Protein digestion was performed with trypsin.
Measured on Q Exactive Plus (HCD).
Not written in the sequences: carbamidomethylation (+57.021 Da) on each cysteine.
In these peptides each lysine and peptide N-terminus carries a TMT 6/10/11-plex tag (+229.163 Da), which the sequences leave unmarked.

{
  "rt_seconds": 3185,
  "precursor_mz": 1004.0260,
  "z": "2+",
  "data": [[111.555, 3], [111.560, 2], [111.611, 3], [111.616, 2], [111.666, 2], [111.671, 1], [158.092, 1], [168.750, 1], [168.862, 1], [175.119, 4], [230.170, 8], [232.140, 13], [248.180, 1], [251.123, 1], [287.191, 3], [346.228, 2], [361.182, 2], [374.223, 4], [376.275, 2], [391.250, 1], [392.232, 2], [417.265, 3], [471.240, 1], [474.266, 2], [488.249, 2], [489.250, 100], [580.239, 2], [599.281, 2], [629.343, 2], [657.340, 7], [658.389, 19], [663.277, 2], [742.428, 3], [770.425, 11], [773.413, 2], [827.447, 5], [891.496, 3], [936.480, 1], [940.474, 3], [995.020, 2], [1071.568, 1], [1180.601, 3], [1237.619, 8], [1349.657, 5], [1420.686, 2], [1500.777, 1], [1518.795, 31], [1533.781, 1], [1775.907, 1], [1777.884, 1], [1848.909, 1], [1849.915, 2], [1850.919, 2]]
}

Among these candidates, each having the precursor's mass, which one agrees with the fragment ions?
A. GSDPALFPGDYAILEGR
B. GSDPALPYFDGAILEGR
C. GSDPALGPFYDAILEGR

(C)
Compare the matched b and y ions: 18 for A, 16 for B and 21 for C.

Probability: 99%
Annotation: 158.092 is y1-NH3, 175.119 is y1, 230.170 is intact tag, 232.140 is y2, 287.191 is b1, 346.228 is a2, 361.182 is y3, 374.223 is b2, 471.240 is b3-H2O, 474.266 is y4, 489.250 is b3, 629.343 is a5, 657.340 is b5, 658.389 is y6, 742.428 is a6, 770.425 is b6, 773.413 is y7, 827.447 is b7, 936.480 is y8, 995.020 is precursor-H2O 2+, 1071.568 is b9, 1180.601 is y10, 1237.619 is y11, 1349.657 is b11, 1420.686 is b12, 1500.777 is y14-H2O, 1518.795 is y14, 1533.781 is b13, 1775.907 is b15